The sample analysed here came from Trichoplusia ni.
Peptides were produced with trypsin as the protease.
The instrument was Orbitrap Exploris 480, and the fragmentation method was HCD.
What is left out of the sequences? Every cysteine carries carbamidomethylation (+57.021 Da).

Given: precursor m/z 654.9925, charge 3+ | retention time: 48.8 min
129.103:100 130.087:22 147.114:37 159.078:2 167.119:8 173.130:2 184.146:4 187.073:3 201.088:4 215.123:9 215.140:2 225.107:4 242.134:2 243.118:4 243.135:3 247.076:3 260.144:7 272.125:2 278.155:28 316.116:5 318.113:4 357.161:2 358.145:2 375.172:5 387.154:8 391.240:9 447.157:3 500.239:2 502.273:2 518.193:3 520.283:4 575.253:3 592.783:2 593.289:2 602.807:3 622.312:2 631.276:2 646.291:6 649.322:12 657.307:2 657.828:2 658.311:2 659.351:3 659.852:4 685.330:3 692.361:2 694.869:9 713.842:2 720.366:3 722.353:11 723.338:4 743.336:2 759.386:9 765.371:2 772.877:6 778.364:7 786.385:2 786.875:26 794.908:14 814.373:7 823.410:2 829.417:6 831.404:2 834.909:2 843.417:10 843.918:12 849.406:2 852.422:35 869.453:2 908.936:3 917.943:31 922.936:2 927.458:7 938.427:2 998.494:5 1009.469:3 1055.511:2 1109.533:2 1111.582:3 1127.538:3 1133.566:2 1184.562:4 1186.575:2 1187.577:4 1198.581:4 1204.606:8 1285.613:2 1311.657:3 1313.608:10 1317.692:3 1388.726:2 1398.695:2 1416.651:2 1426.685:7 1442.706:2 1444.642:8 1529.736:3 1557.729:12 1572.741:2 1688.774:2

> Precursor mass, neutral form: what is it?
1961.956 Da = 3 × (m/z − 1.00728).

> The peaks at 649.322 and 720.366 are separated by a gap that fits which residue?
For a gap of 71.044, the match is alanine (A), with residue mass 71.037.

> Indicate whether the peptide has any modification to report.
No modifications to list.

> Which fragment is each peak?
147.114 -> y1 +K | 278.155 -> y2 +M | 391.240 -> y3 +L | 520.283 -> y4 +E | 649.322 -> y5 +E | 720.366 -> y6 +A | 849.406 -> y7 +E | 1133.566 -> y9 +QR | 1204.606 -> y10 +A | 602.807 -> y10²⁺ | 1317.692 -> y11 +I | 659.351 -> y11²⁺ | 1388.726 -> y12 +A | 694.869 -> y12²⁺ | 759.386 -> y13²⁺ +E | 794.908 -> y14²⁺ +A | 852.422 -> y15²⁺ +D | 917.943 -> y16²⁺ +M | 260.144 -> b2 +KM | 375.172 -> b3 +D | 575.253 -> b5 +AE | 646.291 -> b6 +A | 622.312 -> b11²⁺ | 657.828 -> b12²⁺ +A | 722.353 -> b13²⁺ +E | 1572.741 -> b14 +E | 786.875 -> b14²⁺ | 843.417 -> b15²⁺ +L | 908.936 -> b16²⁺ +M | 129.103 -> y1-H2O | 130.087 -> y1-NH3 | 502.273 -> y4-H2O | 831.404 -> y7-H2O | 1187.577 -> y10-NH3 | 242.134 -> b2-H2O | 243.118 -> b2-NH3 | 357.161 -> b3-H2O | 358.145 -> b3-NH3 | 713.842 -> b13-NH3²⁺ | 778.364 -> b14-NH3²⁺ | 834.909 -> b15-NH3²⁺ | 159.078 -> internal DA-CO | 187.073 -> internal DA | 201.088 -> internal AE | 215.140 -> internal EL-CO | 243.135 -> internal EL | 247.076 -> internal MD | 272.125 -> internal AEA | 316.116 -> internal DAE | 318.113 -> internal MDA | 387.154 -> internal DAEA | 447.157 -> internal MDAE | 659.852 -> y11²⁺ isotope | 843.918 -> b15²⁺ isotope

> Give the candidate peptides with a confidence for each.
KMDAEAIAQREAEELMK, 99%

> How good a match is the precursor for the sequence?
Against the calculated m/z of 654.9923, the error is +0.3 ppm.